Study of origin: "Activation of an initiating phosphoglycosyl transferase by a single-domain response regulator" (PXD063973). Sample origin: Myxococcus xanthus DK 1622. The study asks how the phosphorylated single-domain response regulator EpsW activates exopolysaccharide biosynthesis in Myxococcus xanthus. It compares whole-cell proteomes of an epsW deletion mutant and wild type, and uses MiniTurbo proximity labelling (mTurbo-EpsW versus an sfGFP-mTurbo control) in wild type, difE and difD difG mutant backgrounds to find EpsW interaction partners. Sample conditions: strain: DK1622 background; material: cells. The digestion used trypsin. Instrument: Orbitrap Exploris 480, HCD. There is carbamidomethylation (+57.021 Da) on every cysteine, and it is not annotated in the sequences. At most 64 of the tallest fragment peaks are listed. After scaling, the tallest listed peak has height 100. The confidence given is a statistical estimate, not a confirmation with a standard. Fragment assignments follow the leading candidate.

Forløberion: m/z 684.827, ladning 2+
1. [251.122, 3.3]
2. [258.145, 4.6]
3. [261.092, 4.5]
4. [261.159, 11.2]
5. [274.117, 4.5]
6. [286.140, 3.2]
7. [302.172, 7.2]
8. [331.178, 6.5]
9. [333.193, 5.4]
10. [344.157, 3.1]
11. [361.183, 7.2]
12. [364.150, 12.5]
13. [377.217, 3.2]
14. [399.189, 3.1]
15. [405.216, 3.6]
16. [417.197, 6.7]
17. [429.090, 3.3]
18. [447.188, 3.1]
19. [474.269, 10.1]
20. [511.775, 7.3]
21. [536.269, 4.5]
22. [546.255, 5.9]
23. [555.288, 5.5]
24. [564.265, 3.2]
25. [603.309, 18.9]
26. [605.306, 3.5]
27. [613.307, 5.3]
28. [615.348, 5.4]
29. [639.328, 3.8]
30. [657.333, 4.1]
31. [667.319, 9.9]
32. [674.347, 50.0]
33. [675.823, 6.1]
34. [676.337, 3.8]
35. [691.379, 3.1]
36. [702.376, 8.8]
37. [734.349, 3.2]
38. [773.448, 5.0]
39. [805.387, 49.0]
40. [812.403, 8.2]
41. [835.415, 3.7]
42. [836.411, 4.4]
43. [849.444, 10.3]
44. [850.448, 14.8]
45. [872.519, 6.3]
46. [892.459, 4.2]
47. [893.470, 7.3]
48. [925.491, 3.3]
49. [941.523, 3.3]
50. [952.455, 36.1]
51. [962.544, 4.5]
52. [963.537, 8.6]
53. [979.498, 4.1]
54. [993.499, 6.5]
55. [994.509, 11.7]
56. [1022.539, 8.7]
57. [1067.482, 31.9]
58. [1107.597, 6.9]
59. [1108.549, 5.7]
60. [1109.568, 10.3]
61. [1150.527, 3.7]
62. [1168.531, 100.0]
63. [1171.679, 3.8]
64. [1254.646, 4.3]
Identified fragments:
  361.183 y3 +DAR
  474.269 y4 +L
  603.309 y5 +E
  674.347 y6 +A
  805.387 y7 +M
  952.455 y8 +F
  1067.482 y9 +D
  1168.531 y10 +T
  302.172 b3 +TVT
  417.197 b4 +D
  564.265 b5 +F
  344.157 y3-NH3
  1150.527 y10-H2O
  399.189 b4-H2O
  546.255 b5-H2O
  536.269 a5
  675.823 parent-H2O^2
  364.150 int TDF
Top hit: TVTDFMAELDAR
Estimated confidence: 99%
Close rivals: none found
PTMs: none | Formula: C58H93N15O21S | Cleavages seen: 8 of 11 | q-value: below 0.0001 | Taxon: Myxococcus xanthus | Measured neutral mass: 1367.639 Da